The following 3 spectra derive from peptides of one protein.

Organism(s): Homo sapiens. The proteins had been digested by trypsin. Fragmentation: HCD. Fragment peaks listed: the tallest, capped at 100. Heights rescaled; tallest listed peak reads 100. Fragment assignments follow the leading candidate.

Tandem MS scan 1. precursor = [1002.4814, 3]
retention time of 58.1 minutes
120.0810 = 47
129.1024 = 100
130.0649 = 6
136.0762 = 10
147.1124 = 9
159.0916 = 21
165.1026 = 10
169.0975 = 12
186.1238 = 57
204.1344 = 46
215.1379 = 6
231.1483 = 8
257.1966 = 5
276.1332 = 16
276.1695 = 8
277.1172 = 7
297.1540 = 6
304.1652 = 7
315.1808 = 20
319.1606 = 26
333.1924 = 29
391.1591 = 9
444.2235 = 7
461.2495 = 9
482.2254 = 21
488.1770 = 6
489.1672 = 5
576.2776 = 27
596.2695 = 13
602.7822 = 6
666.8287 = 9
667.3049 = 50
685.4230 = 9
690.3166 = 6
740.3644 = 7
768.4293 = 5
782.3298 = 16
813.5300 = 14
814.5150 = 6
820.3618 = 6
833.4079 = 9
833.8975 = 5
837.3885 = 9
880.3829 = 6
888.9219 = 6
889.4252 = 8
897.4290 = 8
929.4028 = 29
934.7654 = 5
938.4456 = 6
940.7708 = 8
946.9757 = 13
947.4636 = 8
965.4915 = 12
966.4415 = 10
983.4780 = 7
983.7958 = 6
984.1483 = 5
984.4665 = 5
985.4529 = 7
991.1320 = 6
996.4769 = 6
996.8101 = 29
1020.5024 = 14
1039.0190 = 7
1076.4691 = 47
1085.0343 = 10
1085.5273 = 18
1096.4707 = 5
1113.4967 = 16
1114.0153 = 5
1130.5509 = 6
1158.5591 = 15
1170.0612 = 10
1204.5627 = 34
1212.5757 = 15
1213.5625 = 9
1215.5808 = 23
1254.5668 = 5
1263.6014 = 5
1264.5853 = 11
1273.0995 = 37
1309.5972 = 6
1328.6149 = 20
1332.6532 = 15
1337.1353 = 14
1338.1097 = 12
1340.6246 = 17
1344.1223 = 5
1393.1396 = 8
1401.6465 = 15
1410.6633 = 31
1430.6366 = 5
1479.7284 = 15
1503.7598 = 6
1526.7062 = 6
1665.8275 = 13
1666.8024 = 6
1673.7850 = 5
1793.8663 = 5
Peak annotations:
147.1124  y1 +K
204.1344  y2 +G
319.1606  y3 +D
482.2254  y4 +Y
596.2695  y5 +N
667.3049  y6 +A
782.3298  y7 +D
929.4028  y8 +F
1076.4691  y9 +F
1204.5627  y10 +K
602.7822  y10++
1332.6532  y11 +K
666.8287  y11++
1479.7284  y12 +F
740.3644  y12++
1665.8275  y13 +W
833.4079  y13++
1793.8663  y14 +Q
897.4290  y14++
946.9757  y15++ +V
1020.5024  y16++ +F
1085.0343  y17++ +E
1158.5591  y18++ +F
1215.5808  y19++ +N
1273.0995  y20++ +D
1337.1353  y21++ +Q
1410.6633  y22++ +F
940.7708  y22+++
983.4780  y23+++ +K
186.1238  b2 +GK
333.1924  b3 +F
461.2495  b4 +Q
576.2776  b5 +D
690.3166  b6 +N
837.3885  b7 +F
966.4415  b8 +E
1113.4967  b9 +F
1212.5757  b10 +V
1340.6246  b11 +Q
1526.7062  b12 +W
1673.7850  b13 +F
965.4915  b15++ +KK
1039.0190  b16++ +F
1170.0612  b18++ +FD
1344.1223  b21++ +ANY
1401.6465  b22++ +D
129.1024  y1-H2O
888.9219  y14-NH3++
938.4456  y15-NH3++
1264.5853  y20-NH3++
1328.6149  y21-NH3++
169.0975  b2-NH3
315.1808  b3-H2O
444.2235  b4-NH3
820.3618  b7-NH3
1096.4707  b9-NH3
1393.1396  b22-NH3++
996.4769  prec-H2O+++
996.8101  prec-NH3+++
257.1966  KK internal
276.1332  FQ internal
276.1695  KF internal
277.1172  FE internal
391.1591  FQD internal
120.0810  imm F
136.0762  imm Y
159.0916  imm W
889.4252  y14-NH3++ isotope
1085.5273  y17++ isotope
Candidates:
* GKFQDNFEFVQWFKKFFDANYDGK, firm

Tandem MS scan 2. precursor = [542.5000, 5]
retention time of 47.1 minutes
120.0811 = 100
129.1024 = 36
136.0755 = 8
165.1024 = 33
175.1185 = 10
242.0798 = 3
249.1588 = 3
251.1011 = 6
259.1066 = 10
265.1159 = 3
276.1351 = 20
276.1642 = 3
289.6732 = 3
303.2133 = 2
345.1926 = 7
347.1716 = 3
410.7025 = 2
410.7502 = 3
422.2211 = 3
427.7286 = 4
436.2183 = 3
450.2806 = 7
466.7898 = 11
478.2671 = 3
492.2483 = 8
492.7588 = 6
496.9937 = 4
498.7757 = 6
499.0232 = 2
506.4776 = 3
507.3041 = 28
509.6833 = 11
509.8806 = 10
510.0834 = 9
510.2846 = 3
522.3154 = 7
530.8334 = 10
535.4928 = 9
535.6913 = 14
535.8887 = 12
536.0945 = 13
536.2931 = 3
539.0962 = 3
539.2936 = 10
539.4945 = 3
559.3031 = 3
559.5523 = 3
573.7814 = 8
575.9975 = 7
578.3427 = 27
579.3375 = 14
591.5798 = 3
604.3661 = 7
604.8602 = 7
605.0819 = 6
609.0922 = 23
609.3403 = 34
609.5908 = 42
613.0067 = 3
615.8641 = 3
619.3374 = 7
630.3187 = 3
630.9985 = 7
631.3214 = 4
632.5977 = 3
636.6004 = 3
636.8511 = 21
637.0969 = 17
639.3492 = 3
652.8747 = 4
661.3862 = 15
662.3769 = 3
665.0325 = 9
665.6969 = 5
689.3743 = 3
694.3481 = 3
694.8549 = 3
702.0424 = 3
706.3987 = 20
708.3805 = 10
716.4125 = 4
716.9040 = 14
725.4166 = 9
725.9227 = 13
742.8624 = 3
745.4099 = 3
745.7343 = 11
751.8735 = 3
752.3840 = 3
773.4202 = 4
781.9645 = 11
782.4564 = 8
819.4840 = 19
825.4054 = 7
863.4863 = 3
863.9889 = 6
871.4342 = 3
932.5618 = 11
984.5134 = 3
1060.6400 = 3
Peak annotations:
175.1185  y1 +R
303.2133  y2 +K
450.2806  y3 +F
507.3041  y4 +G
578.3427  y5 +A
289.6732  y5++
706.3987  y6 +Q
819.4840  y7 +L
932.5618  y8 +I
466.7898  y8++
530.8334  y9++ +K
604.3661  y10++ +F
661.3862  y11++ +N
725.4166  y12++ +Q
781.9645  y13++ +I
863.4863  y14++ +Y
575.9975  y14+++
745.4099  y18+++
276.1351  b2 +FQ
347.1716  b3 +A
427.7286  b7++
492.2483  b8++ +E
573.7814  b9++ +Y
630.3187  b10++ +I
694.3481  b11++ +Q
689.3743  y6-NH3
345.1926  y6-NH3++
522.3154  y9-NH3++
652.8747  y11-NH3++
716.9040  y12-NH3++
259.1066  b2-NH3
742.8624  b12-NH3++
539.0962  prec-NH3^5
120.0811  imm F
136.0755  imm Y
694.8549  b11++ isotope
725.9227  y12++ isotope
863.9889  y14++ isotope
Candidates:
* FQAKLEHEYIQNFKILQAGFKR, firm

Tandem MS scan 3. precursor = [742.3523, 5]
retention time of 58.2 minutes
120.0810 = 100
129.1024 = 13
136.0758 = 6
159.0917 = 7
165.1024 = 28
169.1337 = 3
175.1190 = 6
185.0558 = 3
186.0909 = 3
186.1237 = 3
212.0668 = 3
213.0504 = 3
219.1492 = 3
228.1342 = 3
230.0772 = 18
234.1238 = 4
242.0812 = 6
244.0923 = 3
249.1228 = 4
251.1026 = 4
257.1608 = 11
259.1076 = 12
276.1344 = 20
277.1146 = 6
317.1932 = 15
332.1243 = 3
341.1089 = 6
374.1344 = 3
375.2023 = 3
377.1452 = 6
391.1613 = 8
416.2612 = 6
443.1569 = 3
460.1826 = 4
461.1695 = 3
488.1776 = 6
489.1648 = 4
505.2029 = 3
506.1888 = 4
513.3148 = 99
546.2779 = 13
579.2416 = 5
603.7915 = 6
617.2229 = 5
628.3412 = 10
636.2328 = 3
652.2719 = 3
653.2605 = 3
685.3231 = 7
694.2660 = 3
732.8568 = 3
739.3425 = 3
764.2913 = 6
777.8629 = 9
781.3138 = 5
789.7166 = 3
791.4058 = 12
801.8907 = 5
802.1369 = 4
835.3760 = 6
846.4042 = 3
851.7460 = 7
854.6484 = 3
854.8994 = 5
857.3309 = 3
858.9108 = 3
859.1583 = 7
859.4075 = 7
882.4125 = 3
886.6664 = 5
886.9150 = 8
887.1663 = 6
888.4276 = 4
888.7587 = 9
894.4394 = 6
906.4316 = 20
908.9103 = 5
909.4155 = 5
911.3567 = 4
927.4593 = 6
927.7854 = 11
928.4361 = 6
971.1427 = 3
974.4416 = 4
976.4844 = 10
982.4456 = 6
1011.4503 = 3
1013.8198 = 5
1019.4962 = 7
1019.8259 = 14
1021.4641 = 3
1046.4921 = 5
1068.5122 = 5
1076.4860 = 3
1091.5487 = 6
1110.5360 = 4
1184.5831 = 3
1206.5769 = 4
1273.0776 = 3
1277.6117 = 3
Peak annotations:
175.1190  y1 +R
317.1932  y3 +AA
416.2612  y4 +V
513.3148  y5 +P
257.1608  y5++
628.3412  y6 +D
791.4058  y7 +Y
906.4316  y8 +D
1091.5487  y10 +GK
546.2779  y10++
1206.5769  y11 +D
603.7915  y11++
685.3231  y12++ +Y
777.8629  y14++ +AN
835.3760  y15++ +D
908.9103  y16++ +F
982.4456  y17++ +F
1046.4921  y18++ +K
1110.5360  y19++ +K
789.7166  y20+++ +F
851.7460  y21+++ +W
894.4394  y22+++ +Q
927.4593  y23+++ +V
976.4844  y24+++ +F
1019.4962  y25+++ +E
1068.5122  y26+++ +F
276.1344  b2 +FQ
391.1613  b3 +D
505.2029  b4 +N
652.2719  b5 +F
781.3138  b6 +E
888.4276  y8-H2O
259.1076  b2-NH3
374.1344  b3-NH3
488.1776  b4-NH3
764.2913  b6-NH3
911.3567  b7-NH3
186.1237  GK internal
228.1342  VQ internal
230.0772  DN internal
244.0923  QD internal
375.2023  FVQ internal
377.1452  DNF internal
506.1888  DNFE internal
120.0810  imm F
136.0758  imm Y
159.0917  imm W
909.4155  y16++ isotope
927.7854  y23+++ isotope
1019.8259  y25+++ isotope
Candidates:
* FQDNFEFVQWFKKFFDANYDGKDYDPVAAR, firm

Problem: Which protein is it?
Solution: Microtubule-associated protein RP/EB family member 1 (MAPRE1, Q15691).

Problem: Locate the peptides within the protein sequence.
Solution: FQAKLEHEYIQNFKILQAGFKR (63-84), GKFQDNFEFVQWFKKFFDANYDGK (99-122), FQDNFEFVQWFKKFFDANYDGKDYDPVAAR (101-130).

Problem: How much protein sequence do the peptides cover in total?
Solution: A total of 54 of 268 residues (20%).